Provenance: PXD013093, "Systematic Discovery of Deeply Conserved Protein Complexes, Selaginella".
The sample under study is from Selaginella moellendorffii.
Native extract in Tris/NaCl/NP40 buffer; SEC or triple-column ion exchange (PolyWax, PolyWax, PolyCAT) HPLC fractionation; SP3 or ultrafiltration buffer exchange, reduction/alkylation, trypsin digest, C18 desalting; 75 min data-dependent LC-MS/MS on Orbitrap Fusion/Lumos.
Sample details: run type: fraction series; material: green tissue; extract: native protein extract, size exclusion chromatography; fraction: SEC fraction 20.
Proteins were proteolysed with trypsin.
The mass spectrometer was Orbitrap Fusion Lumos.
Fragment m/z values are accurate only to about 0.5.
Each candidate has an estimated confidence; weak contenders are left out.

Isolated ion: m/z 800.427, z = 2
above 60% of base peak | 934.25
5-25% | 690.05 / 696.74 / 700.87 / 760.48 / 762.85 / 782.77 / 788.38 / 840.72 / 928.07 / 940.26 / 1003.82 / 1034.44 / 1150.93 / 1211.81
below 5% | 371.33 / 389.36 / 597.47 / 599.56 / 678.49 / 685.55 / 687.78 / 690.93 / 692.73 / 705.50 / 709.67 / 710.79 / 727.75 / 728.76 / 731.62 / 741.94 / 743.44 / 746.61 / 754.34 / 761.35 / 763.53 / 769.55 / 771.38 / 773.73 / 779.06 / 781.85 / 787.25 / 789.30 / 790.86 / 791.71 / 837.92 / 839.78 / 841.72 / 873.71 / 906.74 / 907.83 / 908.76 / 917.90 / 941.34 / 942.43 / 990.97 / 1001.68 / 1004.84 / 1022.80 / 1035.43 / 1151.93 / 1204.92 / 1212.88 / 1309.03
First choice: KLFPLQLYFGTTDG
Match probability: 0.99
Modifications: none
Formula: C77H114N16O21
Theoretical neutral mass: 1598.8344 Da
Intensity explained: 27%
Bond coverage: 7 of 13
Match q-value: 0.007
Termini: one end was not made by the enzyme
Order not shown by the fragments: K1-F3, P4-L5, G10-T11, T12-G14
Fragment matches: b3 (389.36); y6 (597.47); b5 (599.56); b12-H2O++ (696.74); b6-H2O (709.67); b6 (727.75); y7 (760.48); y7 M+1 (761.35); prec-H2O++ (791.71); b7 (840.72); b7 M+1 (841.72); y8 (873.71); y9 (1001.68); b8 (1003.82); b8 M+1 (1004.84); b9 (1150.93); b9 M+1 (1151.93); y11 (1211.81); y11 M+1 (1212.88); b11 (1309.03)